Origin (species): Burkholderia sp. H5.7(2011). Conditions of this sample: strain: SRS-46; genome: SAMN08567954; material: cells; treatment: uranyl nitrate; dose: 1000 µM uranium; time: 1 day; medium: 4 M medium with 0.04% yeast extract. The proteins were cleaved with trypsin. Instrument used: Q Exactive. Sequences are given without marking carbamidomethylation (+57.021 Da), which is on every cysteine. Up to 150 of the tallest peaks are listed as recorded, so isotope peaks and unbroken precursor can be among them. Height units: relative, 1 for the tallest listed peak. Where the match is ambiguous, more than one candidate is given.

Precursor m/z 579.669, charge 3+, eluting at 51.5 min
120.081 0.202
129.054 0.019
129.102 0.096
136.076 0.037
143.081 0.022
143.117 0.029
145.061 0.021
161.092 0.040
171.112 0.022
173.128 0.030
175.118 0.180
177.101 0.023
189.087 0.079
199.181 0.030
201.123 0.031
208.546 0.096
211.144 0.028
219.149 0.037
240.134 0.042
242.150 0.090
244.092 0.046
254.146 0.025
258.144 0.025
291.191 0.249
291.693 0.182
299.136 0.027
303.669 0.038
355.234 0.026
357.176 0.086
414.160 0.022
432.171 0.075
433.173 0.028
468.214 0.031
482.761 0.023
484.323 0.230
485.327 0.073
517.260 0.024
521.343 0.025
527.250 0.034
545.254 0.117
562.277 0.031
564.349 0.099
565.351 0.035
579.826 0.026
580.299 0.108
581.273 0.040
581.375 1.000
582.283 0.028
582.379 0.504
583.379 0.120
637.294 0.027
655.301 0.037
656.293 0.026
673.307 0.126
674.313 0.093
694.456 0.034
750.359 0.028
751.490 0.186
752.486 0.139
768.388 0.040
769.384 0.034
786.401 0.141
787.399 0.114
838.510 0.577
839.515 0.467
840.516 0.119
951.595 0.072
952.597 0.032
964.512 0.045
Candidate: STQDLQLISGLPPLVR, probability 99%
Backbone bonds with an ion: 10 of 15
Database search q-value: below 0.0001
Fragment assignments:
y1: 175.118
y4: 484.323
y5: 581.375
y5^2: 291.191
y6: 694.456
y8: 838.510
y9: 951.595
b2: 189.087
b4: 432.171
b5: 545.254
b6: 673.307
b7: 786.401
y5-NH3: 564.349
b3-H2O: 299.136
b4-H2O: 414.160
b5-H2O: 527.250
b6-H2O: 655.301
b6-NH3: 656.293
b7-H2O: 768.388
a2: 161.092
a5: 517.260
int GL-CO: 143.117
int SG: 145.061
int GL: 171.112
int IS-CO: 173.128
int IS: 201.123
int LP: 211.144
int ISG-H2O: 240.134
int LQ: 242.150
int QD: 244.092
int ISG: 258.144
int LQL: 355.234
int QDL: 357.176
y5^2 M+1: 291.693
b4 M+1: 433.173
y4 M+1: 485.327
y5-NH3 M+1: 565.351
y5 M+1: 582.379
y5 M+2: 583.379
b6 M+1: 674.313
b7-H2O M+1: 769.384
b7 M+1: 787.399
y8 M+1: 839.515
y8 M+2: 840.516
y9 M+1: 952.597